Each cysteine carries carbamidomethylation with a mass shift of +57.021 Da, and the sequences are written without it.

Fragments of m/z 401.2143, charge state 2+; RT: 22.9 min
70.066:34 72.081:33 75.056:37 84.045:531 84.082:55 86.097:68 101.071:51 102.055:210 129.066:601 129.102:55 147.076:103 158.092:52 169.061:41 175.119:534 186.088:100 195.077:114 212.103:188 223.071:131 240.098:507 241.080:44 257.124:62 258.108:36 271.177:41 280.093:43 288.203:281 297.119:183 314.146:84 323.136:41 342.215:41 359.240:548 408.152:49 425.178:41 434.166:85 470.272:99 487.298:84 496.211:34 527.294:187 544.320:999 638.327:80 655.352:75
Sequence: EQGQALR, 99%
Calculated mass: 800.4141 Da
Bonds covered: 5 of 6
Protein match: Excitatory amino acid transporter 1 (Slc1a3, P56564)
Location: 262-268
Neutral mass: 800.414 Da
Peak labels:
70.066 34 ?
72.081 33 ?
75.056 37 ?
84.045 531 imm(E-H2O)
84.082 55 ?
86.097 68 imm(L/I)
101.071 51 imm(Q)
102.055 210 a1
129.066 601 ?
129.102 55 ?
147.076 103 ?
158.092 52 y1-NH3
169.061 41 ?
175.119 534 y1
186.088 100 internal QG
195.077 114 ?
212.103 188 ?
223.071 131 ?
240.098 507 b2-H2O
241.080 44 b2-NH3
257.124 62 internal GQA
258.108 36 b2
271.177 41 y2-NH3
280.093 43 ?
288.203 281 y2
297.119 183 b3-H2O
314.146 84 internal QGQ
323.136 41 ?
342.215 41 y3-NH3
359.240 548 y3
408.152 49 ?
425.178 41 b4-H2O
434.166 85 ?
470.272 99 y4-NH3
487.298 84 y4
496.211 34 b5-H2O
527.294 187 y5-NH3
544.320 999 y5
638.327 80 ?
655.352 75 y6-NH3

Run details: Organism: Mus musculus. The sample: material: whole brain lysate immunoprecipitate; treatment: control IgG IP; extract: gel plug in-gel tryptic digest. Digestion enzyme: trypsin. Mass spectrometer: Q Exactive Plus.